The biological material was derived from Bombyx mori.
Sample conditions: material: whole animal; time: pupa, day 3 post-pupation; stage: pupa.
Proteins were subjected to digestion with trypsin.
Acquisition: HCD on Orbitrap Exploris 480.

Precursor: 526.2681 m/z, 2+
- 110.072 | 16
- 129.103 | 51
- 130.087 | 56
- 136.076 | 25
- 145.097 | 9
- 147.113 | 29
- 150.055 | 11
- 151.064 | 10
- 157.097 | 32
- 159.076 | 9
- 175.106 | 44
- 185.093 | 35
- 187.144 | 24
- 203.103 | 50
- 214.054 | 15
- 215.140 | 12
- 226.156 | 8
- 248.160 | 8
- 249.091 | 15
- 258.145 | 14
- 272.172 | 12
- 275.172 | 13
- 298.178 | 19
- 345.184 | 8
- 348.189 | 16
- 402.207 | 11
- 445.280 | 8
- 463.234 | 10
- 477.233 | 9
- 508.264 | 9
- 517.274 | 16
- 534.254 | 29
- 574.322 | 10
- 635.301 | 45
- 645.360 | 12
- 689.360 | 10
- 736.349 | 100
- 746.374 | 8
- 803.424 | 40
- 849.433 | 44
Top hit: TTITTGENSK [99%]
Mods: none
Elemental formula: C42H74N12O19
Theoretical neutral mass: 1050.5193 Da
Error: +2.2 ppm
Intensity explained: 63%
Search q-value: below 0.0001
From protein: ER membrane protein complex subunit 10 (A0A8R2AN93)
Precursor neutral mass: 1050.522 Da
Peak annotations: [(129.10, "y1-H2O"), (130.09, "y1-NH3"), (147.11, "y1"), (159.08, "int TG"), (175.11, "a2"), (185.09, "b2-H2O"), (187.14, "int TI-CO"), (203.10, "b2"), (215.14, "int TI"), (298.18, "b3-H2O"), (348.19, "y3"), (477.23, "y4"), (534.25, "y5"), (635.30, "y6"), (736.35, "y7"), (849.43, "y8")]